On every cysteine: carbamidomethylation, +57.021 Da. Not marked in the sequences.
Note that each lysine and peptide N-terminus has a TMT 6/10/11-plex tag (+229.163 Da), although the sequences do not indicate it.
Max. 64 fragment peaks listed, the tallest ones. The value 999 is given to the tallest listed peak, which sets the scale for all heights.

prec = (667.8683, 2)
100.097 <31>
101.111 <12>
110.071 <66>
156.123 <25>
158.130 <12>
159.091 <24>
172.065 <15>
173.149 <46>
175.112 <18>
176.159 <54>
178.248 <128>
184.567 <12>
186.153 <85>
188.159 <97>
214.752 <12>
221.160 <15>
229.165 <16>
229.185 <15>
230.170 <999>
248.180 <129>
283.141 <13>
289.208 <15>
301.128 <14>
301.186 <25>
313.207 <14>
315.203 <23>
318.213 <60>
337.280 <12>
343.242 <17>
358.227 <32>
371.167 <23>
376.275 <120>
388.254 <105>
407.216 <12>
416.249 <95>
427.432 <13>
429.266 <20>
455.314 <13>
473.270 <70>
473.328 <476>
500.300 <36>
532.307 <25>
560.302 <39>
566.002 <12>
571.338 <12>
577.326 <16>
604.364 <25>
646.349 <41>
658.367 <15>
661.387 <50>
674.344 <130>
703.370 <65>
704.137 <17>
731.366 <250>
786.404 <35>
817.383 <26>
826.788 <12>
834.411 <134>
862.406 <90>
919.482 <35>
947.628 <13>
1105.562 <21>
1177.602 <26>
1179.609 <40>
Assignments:
whole tag	230.170
y2	473.328
b5	731.366
a6	834.411
b4	674.344
y1	376.275
a1	388.254
b1	416.249
b6	862.406
b2	473.270
a5	703.370
y4	661.387
a4	646.349
b3	560.302
y7	919.482
y3	604.364
a3	532.307
imm(W)	159.091
y2-H2O	455.314
Suggested sequence: WGSNGMPK
Estimated confidence: firm
Modifications: only the fixed ones | Precursor mass error: +0.2 ppm | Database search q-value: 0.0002 | Species: Homo sapiens | Neutral mass: 1333.722 Da

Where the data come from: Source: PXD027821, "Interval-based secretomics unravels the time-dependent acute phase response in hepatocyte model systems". Species sampled: Homo sapiens. Sample details: material: secretome (cell culture supernatant). enzyme=trypsin. The mass spectrometer used for acquisition was Q Exactive.